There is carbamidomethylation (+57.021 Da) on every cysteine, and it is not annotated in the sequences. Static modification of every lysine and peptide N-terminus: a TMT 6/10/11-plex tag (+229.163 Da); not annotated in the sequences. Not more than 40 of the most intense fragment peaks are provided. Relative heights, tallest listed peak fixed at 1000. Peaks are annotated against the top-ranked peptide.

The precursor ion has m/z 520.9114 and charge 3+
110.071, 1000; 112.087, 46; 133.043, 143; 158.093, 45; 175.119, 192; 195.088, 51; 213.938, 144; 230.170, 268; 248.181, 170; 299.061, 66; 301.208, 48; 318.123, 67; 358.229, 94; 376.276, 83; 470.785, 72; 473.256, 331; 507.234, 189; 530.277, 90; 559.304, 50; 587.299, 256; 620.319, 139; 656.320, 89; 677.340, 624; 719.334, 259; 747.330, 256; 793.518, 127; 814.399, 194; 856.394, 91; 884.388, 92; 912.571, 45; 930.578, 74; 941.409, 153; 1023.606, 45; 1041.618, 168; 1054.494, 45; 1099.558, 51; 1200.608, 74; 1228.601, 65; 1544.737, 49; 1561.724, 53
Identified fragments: 175.119 -> y1; 507.234 -> y4; 620.319 -> y5; 677.340 -> y6; 814.399 -> y7; 301.208 -> b1; 358.229 -> b2; 473.256 -> b3; 530.277 -> b4; 587.299 -> b5; 747.330 -> b6; 884.388 -> b7; 941.409 -> b8; 1054.494 -> b9; 158.093 -> y1-NH3; 318.123 -> y2-NH3; 559.304 -> a5; 719.334 -> a6; 856.394 -> a7; 195.088 -> int HG; 110.071 -> H immonium; 112.087 -> R-NH3 immonium; 133.043 -> C(cam) immonium; 230.170 -> whole tag
Shortlist:
1) AGN(deam)GGCHGLATCR (confidence 99%)
Molecular formula: C58[13C]4H102N21[15N]O21S2; Calculated monoisotopic mass: 1559.7136 Da; Precursor error: -0.8 ppm; Bonds covered: 10 of 12; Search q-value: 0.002; Protein match: Stabilin-1 (STAB1, Q9NY15); Precursor neutral mass: 1559.712 Da; Order taken from the database: A10-C12

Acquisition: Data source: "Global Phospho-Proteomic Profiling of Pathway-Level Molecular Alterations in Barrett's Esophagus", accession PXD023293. Source organism: Homo sapiens. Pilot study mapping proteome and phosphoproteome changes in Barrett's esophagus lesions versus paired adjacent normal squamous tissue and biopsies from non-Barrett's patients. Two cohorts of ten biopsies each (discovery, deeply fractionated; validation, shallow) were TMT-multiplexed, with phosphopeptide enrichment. For digestion, trypsin was used. Instrument for these spectra: Q Exactive HF-X. Fragments with a clear isotope pattern were recalculated as singly charged ions.